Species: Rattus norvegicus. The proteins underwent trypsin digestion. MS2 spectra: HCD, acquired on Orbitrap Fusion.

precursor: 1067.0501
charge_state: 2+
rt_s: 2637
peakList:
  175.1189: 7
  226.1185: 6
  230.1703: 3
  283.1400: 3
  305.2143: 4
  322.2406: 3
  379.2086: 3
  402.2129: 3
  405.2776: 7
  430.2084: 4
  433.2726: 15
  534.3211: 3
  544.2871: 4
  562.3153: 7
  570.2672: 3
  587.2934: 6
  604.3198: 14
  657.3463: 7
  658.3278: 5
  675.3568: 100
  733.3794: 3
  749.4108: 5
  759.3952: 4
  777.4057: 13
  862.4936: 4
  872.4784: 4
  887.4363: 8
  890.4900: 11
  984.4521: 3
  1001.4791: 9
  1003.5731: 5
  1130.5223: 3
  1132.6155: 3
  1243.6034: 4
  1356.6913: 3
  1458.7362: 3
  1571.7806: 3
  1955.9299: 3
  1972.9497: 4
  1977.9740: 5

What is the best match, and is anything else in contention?
(tmtpro)-QENTIIENPDAPQGFR
Est. probability: 99%

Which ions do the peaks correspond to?
175.1189 y1, 226.1185 int PQ, 283.1400 int PQG, 305.2143 cleaved tag, 379.2086 y3, 405.2776 a1, 430.2084 int PQGF, 433.2726 b1, 534.3211 a2, 562.3153 b2, 587.2934 y5-NH3, 604.3198 y5, 658.3278 y6-NH3, 675.3568 y6, 749.4108 a4, 759.3952 b4-H2O, 777.4057 b4, 862.4936 a5, 872.4784 b5-H2O, 887.4363 y8, 890.4900 b5, 984.4521 y9-NH3, 1001.4791 y9, 1003.5731 b6, 1130.5223 y10, 1132.6155 b7, 1243.6034 y11, 1356.6913 y12, 1458.7362 b10, 1571.7806 y14

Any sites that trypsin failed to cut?
There are none.

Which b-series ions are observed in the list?
b1, b2, b4, b5, b6, b7 and b10.